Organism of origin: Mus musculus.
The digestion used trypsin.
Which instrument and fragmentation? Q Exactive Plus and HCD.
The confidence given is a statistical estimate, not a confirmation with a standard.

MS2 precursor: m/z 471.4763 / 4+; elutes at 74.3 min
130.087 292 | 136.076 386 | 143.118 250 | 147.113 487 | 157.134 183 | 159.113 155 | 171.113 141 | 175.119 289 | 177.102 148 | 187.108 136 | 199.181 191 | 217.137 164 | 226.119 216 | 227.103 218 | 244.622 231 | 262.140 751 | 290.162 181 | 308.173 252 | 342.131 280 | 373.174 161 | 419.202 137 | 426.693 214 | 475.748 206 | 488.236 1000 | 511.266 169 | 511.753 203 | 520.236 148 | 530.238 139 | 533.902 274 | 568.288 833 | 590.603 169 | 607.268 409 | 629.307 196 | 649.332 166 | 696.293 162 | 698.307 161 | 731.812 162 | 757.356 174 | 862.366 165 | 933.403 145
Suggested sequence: LGIHAGTYHANMEPEDK
Assignment confidence: 0.99
Lower-ranked matches: none in contention
Chemical formula: C81H123N23O27S; Theoretical neutral mass: 1881.8679 Da; Share of listed intensity explained: 65%; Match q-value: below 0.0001; Protein match: ATP-dependent DNA helicase Q1 (Recql, Q9Z129); Location: 337-353; Protein's organism: Mus musculus; Measured neutral mass: 1881.876 Da
Fragment ions: 488.236 y4, 568.288 b11^2+, 262.140 y2, 147.113 y1, 136.076 Y immonium, 130.087 y1-NH3, 342.131 int(PED), 533.902 y14^3+, 308.173 int(GIH), 143.118 a2, 244.622 y4^2+, 227.103 int(EP), 475.748 b9^2+, 590.603 y16^3+, 511.266 b10^2+, 862.366 y7, 731.812 y13^2+, 696.293 y12^2+, 373.174 y3-H2O, 933.403 y8, 171.113 b2